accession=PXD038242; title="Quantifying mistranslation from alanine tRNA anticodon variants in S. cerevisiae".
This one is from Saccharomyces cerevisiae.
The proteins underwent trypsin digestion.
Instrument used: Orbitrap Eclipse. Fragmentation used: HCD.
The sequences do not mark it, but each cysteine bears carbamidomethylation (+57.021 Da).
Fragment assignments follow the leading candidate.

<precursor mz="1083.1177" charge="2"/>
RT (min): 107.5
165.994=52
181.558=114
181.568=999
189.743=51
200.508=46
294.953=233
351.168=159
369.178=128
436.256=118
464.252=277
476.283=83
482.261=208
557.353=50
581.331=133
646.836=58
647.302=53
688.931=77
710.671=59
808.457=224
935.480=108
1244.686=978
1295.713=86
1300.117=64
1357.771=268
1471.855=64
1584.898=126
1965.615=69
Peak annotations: 351.17 b4-H2O, 369.18 b4, 464.25 b5-H2O, 476.28 y4, 482.26 b5, 581.33 b6, 808.46 b8, 935.48 y8, 1244.69 y11, 1357.77 y12, 1584.90 y14
Proposed peptides:
1. (pyro)-QLGSLVNIIPVISK(ac)SDSLTR (prob. 90%)
Elemental formula: C96H165N25O31
Mass error: +4.9 ppm
Matched intensity: 55%
Bonds covered: 7 of 19
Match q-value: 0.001
Organism: Saccharomyces cerevisiae
Measured neutral mass: 2164.221 Da